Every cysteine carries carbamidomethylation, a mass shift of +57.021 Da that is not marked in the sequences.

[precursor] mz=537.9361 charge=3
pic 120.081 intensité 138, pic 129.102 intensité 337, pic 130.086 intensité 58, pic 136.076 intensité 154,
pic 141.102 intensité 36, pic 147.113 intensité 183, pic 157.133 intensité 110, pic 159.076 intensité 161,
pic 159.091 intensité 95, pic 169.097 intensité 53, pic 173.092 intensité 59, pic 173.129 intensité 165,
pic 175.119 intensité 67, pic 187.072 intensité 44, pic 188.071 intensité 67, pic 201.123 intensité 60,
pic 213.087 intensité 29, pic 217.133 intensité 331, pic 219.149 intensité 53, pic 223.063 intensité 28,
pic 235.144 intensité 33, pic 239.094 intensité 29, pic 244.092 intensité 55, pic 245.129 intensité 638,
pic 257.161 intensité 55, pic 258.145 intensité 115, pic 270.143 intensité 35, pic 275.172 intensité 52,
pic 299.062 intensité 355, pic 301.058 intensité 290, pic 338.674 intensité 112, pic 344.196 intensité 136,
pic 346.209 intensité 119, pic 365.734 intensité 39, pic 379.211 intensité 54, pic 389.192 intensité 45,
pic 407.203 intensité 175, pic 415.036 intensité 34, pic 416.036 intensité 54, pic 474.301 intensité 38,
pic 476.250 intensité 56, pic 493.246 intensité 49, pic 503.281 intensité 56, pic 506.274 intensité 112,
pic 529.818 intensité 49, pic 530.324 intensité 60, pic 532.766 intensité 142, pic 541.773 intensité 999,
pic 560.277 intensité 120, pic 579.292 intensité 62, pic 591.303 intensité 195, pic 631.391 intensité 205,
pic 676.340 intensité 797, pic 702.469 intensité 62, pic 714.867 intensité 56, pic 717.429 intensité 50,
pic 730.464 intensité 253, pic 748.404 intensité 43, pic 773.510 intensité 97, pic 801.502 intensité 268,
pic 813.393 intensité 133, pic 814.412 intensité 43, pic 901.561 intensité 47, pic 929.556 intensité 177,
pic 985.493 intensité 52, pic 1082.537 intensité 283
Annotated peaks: {"120.08": "imm F", "159.08": "a_2+", "175.12": "y_1+", "187.07": "b_2+", "270.14": "int PAT", "338.67": "y_6++", "344.20": "int PFV", "407.20": "y_7++", "493.25": "y_9++", "532.77": "y_10-H2O++", "541.77": "y_10++", "579.29": "y_5+", "591.30": "y_11++", "676.34": "y_6+", "813.39": "y_7+", "985.49": "y_9+", "1082.54": "y_10+"}
Likeliest peptide: DAPFVPATHPAFGER (high, 99%)
Mods: none
Formula: C74H106N20O21
Intensity explained: 39%
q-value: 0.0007
Measured neutral mass: 1610.786 Da

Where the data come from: Proteins were subjected to digestion with trypsin. The measurements used Q Exactive as the mass spectrometer and HCD for fragmentation.